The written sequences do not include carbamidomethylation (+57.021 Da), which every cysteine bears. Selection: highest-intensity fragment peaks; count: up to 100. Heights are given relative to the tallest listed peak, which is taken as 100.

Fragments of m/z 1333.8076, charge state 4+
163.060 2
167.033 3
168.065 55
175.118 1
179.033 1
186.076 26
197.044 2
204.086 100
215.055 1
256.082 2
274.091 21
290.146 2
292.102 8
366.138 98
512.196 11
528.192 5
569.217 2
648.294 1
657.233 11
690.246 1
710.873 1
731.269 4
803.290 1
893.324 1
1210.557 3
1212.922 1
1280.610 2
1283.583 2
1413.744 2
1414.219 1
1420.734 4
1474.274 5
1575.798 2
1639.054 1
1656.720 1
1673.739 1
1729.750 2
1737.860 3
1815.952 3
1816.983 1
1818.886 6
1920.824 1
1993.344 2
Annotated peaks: nothing assigned
Peptide: unidentified

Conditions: Protein cleavage by trypsin. Spectra were acquired by HCD fragmentation.